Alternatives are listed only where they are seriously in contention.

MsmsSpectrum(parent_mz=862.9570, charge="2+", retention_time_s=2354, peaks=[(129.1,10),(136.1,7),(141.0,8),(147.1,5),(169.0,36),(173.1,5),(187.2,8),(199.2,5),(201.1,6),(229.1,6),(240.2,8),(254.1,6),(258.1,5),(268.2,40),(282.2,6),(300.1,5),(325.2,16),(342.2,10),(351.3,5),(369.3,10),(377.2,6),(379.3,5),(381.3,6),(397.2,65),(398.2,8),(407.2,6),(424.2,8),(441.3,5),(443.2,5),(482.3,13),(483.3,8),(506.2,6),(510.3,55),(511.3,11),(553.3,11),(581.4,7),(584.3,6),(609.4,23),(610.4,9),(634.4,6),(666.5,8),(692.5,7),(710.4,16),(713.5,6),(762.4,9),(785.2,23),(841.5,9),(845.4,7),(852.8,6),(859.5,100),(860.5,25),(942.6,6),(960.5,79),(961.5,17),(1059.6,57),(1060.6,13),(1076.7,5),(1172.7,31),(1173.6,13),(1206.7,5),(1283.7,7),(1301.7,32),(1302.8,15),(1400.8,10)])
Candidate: [Carbamyl]-IPAVELVTPGAQETEK
P(correct): 0.80
Other possibilities: none in contention
Measured neutral mass: 1723.899 Da
Annotated peaks:
ion	m/z
a1 or y1-H2O	129.1
y1	147.1
b2	254.1
y2-H2O	258.1
b3	325.2
y3	377.2
b4-NH3	407.2
b4	424.2
y4	506.2
b5	553.3
y5	634.4
b6	666.5
y7	762.4
y15++	785.2
y8-H2O	841.5
y8	859.5
y8 M+1	860.5
y9-H2O	942.6
y9	960.5
y9 M+1	961.5
y10	1059.6
y10 M+1	1060.6
y11	1172.7
y11 M+1	1173.6
y12-H2O	1283.7
y12	1301.7
y12 M+1	1302.8
y13	1400.8

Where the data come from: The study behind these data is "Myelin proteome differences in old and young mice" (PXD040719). Organism: Mus musculus. Experimental condition: strain: C57BL/6J; material: sciatic nerve myelin fraction (pooled nerves); extract: myelin isolated by sucrose gradient ultracentrifugation. Proteins were digested with trypsin. The mass spectrometer used was Orbitrap Fusion Lumos, with HCD as the fragmentation method. Fragment tolerance: 0.5 m/z.